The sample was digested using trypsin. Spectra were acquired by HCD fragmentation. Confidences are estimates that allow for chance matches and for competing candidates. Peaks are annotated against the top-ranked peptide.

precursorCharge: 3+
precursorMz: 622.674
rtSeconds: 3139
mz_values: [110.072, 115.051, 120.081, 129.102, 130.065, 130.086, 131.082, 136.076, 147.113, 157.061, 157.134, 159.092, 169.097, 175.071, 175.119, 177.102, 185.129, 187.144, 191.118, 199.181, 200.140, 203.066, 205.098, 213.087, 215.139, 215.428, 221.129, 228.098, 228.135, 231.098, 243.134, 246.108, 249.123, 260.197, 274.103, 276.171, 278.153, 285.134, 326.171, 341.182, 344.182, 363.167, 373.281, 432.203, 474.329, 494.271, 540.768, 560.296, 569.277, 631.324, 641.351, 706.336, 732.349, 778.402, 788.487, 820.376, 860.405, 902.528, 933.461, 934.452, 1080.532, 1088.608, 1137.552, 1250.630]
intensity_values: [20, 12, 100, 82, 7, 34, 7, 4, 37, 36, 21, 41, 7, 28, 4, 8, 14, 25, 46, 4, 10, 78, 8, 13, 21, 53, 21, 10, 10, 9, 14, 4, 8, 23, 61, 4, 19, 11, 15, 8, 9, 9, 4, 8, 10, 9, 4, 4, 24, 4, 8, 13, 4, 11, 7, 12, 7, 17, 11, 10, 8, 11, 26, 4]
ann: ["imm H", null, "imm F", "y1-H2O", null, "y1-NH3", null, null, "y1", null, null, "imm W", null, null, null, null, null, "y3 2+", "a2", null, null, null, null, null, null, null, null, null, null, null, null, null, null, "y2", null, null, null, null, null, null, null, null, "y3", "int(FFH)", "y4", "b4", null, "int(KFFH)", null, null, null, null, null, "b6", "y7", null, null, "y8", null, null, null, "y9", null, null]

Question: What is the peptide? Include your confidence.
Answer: AFKFFHWNSNLTILK
Probability correct: 99%
Further peaks fit a co-eluting peptide: SDALETLGFLNHYQMK, 3+, precursor 622.97. Ions: 203.066 b2; 274.103 b3; 278.153 y2; 569.277 y4; 706.336 y5; 820.376 y6; 933.461 y7; 934.452 b9; 1080.532 y8; 1137.552 y9; 1250.630 y10